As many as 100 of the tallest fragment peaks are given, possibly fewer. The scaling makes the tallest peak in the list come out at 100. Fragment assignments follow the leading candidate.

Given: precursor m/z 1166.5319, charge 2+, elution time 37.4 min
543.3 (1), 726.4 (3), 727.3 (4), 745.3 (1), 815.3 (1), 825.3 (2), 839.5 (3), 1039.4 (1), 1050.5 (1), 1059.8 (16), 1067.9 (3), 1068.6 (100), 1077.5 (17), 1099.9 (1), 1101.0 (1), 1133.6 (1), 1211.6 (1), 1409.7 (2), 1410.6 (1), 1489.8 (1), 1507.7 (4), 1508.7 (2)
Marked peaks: b3 543.3, y4 726.4, b5-H3PO4 727.3, b5 825.3, y5 839.5, y10-H3PO4 1409.7, y10-H3PO4 isotope 1410.6, y10 1507.7
Proposed sequence: (tmt)-NQAS(ph)DS(ph)ENEELPK(tmt)PR (strong)
Molecular formula: C85[13C]8H154N24[15N]2O39P2 | Monoisotopic mass: 2331.0551 Da | Precursor error: -2.5 ppm | Bond coverage: 4 of 14 | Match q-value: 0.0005 | Protein match: Protein IWS1 homolog (IWS1, Q96ST2) | Location: 284-298 | Neutral mass: 2331.049 Da

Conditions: The sample comes from Homo sapiens. The sample: strain: HEK293T; material: cells; extract: phosphopeptide enrichment (Fe-NTA); fraction: 2. Enzyme used for proteolysis: trypsin. Spectra were acquired by CID fragmentation; the instrument was Orbitrap Fusion Lumos. Low-resolution MS/MS; allow 0.5 m/z on fragment masses.